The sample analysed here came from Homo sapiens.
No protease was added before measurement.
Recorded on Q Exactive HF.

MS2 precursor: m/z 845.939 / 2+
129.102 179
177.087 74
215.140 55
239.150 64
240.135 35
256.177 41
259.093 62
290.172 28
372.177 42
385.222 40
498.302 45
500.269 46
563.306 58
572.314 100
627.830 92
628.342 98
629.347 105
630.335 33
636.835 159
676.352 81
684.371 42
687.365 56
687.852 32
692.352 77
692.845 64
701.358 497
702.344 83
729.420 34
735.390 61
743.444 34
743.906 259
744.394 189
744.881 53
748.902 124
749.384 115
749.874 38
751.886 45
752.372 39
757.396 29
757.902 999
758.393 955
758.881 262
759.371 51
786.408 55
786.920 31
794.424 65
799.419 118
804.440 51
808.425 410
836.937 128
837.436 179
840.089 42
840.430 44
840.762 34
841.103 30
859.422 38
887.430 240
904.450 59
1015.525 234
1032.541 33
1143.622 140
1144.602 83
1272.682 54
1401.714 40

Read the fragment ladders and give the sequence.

Taking the precursor at m/z 845.939 with its charge of 2+, we get a neutral mass of 1689.863 Da.

The y ladder begins at 19.018 (water plus a proton) and is read from the C-terminus:
y2 177.087: +158.069 = a gap, perhaps A + S, or G + T
y3 290.172: +113.085 = L/I
y? 676.352: +386.180 = a gap, not read here
y? 804.440: +128.088 = K
Going from the last y ion to the whole peptide (MH+): 886.43 = a gap, not read here

b series | from N-terminus | start H+ (1.007):
b2 256.177: +255.170 = a gap, perhaps R + V
b3 385.222: +129.045 = E
b4 498.302: +113.080 = L/I
b5 629.347: +131.045 = M
b6 758.393: +129.046 = E
b7 887.430: +129.037 = E
b8 1015.525: +128.095 = K
b9 1143.622: +128.097 = K
b10 1272.682: +129.060 = E
b11 1401.714: +129.032 = E
From the final b ion to the full peptide (MH+, water subtracted): 271.15 = a gap, perhaps D + R

These singly charged ions give only part of the sequence: <gap 255.170>ELMEEKKEEL<gap 158.069>. L is written for L/I.

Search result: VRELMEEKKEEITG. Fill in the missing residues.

The gap of 255.170 is VR, calculated 255.170.
The gap of 158.069 is TG, calculated 158.069.
The whole peptide comes to 1689.861 Da, against 1689.863 measured.

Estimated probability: 0.99
Interpreted peaks: 177.087 y2, 290.172 y3, 676.352 y6, 804.440 y7, 256.177 b2, 385.222 b3, 498.302 b4, 629.347 b5, 758.393 b6, 887.430 b7, 1015.525 b8, 1143.622 b9, 572.314 b9²⁺, 1272.682 b10, 636.835 b10²⁺, 1401.714 b11, 701.358 b11²⁺, 757.902 b12²⁺, 808.425 b13²⁺, 239.150 b2-NH3, 563.306 b9-H2O²⁺, 627.830 b10-H2O²⁺, 692.352 b11-H2O²⁺, 692.845 b11-NH3²⁺, 748.902 b12-H2O²⁺, 749.384 b12-NH3²⁺, 799.419 b13-H2O²⁺, 836.937 precursor-H2O²⁺, 837.436 precursor-NH3²⁺, 215.140 internal IT, 259.093 internal EE, 372.177 internal EEI, 500.269 internal KEEI